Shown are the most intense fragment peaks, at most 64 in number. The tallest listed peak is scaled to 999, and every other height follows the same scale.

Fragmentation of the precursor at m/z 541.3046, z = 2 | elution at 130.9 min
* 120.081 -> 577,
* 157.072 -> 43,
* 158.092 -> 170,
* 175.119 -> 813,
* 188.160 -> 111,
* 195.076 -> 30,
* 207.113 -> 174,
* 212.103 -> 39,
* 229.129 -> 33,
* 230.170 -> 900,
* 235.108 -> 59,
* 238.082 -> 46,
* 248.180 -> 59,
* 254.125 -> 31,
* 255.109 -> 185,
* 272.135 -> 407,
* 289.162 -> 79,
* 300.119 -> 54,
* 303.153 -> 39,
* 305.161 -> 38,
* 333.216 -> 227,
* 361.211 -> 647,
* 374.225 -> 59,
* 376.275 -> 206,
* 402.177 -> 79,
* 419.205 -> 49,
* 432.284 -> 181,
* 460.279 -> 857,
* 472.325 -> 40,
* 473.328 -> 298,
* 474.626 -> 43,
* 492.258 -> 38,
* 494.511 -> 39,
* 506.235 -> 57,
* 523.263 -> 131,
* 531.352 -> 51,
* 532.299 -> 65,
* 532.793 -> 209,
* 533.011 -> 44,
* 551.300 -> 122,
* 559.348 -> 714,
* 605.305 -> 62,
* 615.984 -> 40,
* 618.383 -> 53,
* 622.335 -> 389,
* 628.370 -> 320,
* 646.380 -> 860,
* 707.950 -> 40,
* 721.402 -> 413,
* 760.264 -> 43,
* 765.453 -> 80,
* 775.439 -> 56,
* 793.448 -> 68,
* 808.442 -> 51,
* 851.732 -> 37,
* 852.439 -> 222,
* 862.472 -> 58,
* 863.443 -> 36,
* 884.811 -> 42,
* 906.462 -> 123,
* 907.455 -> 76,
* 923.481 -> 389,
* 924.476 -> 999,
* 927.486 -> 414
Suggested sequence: (tmt)-MVVSFNR
Match confidence: confident
Elemental formula: C45[13C]4H81N12[15N]O12S | Calculated monoisotopic mass: 1080.5953 Da | Explained intensity: 67% | Bond coverage: 6 of 6 | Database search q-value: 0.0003 | Stretches of unproven order: none
Marked peaks: 230.170 tag ion, 646.380 b4, 460.279 b2, 175.119 y1, 559.348 b3, 361.211 b1, 120.081 imm. F, 721.402 y6, 272.135 y2-NH3, 622.335 y5, 628.370 b4-H2O, 333.216 a1, 532.793 prec-NH3^2, 432.284 a2, 207.113 internal SF-CO, 158.092 y1-NH3, 523.263 y4, 765.453 a5, 289.162 y2, 793.448 b5, 532.299 prec-H2O^2, 605.305 y5-NH3, 235.108 internal SF, 506.235 y4-NH3, 775.439 b5-H2O, 618.383 a4, 531.352 a3, 419.205 y3-NH3, 303.153 y5-NH3^2

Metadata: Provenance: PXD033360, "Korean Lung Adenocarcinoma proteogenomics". Sample from Homo sapiens. The sample: material: lung tissue; clinical group: never-smoker lung adenocarcinoma without EGFR or ALK alteration; extract: tryptic peptides, high-pH reversed-phase fraction, global proteome; fraction: 19. Digestion of the proteins employed trypsin. MS instrument: Q Exactive | fragmentation: HCD.